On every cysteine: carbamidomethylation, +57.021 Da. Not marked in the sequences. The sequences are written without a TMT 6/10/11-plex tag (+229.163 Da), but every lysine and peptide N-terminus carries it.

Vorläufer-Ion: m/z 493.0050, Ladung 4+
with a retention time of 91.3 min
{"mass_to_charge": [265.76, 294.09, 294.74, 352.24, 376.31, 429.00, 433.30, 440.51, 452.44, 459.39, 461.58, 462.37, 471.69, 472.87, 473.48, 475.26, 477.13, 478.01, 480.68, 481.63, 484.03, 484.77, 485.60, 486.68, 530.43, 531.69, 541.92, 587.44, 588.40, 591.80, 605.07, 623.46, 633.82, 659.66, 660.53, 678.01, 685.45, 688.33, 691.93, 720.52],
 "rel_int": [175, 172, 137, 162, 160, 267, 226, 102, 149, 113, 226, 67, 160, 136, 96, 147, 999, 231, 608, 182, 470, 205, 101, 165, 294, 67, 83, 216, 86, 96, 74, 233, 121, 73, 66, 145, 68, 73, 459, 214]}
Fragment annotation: 265.76 -> y3^2; 352.24 -> b4^2; 376.31 -> y1; 433.30 -> y2; 480.68 -> b10^3; 530.43 -> y3; 587.44 -> y4; 623.46 -> b8^2; 633.82 -> y9^2; 685.45 -> b4-18; 720.52 -> b10^2
Candidate sequences:
#1 RSDDM[Oxidation]FTFHGPGK - 99%
Mods: oxidation on M5; Molecular formula: C81[13C]8H135N21[15N]2O25S; Theoretical neutral mass: 1967.9929 Da; Intensity explained: 32%; Cleavages seen: 6 of 12; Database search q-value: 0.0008; Source protein: E3 SUMO-protein ligase RanBP2 (RANBP2, P49792); Protein's organism: Homo sapiens; Measured neutral mass: 1967.991 Da; Residues whose order the peaks leave open: R1-D4, M5-F8

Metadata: Organism(s): Homo sapiens. Protease used: trypsin. Instrument used: Orbitrap Fusion. Fragmentation used: CID. MS2 resolution: low (0.5 m/z tolerance).